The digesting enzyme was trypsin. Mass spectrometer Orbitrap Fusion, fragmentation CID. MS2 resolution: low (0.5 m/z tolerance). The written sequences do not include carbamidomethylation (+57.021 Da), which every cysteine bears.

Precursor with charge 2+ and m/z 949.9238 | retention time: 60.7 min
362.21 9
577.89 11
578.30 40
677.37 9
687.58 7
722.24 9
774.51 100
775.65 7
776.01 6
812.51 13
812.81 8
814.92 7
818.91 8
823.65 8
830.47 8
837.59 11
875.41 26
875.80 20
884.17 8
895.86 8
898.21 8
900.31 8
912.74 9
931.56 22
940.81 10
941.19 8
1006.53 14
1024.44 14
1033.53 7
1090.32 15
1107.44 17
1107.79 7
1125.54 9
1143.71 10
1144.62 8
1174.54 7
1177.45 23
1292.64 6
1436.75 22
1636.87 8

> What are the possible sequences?
MMSLGSDSGSATPVSESQK, confident, 99%

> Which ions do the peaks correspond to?
362.21 y3; 578.30 y5; 677.37 y6; 774.51 y7; 875.41 y8; 1033.53 y10; 1090.32 y11; 1177.45 y12; 1292.64 y13; 1436.75 y15; 1636.87 y17; 818.91 y17²⁺; 722.24 b7; 1024.44 b11; 1125.54 b12; 1006.53 b11-H2O; 1107.44 b12-H2O; 940.81 precursor-H2O²⁺; 775.65 y7 iso1

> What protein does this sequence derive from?
Arf-GAP domain-containing protein (AB1Y20_005368, A0AB34J429), residues 488 to 506.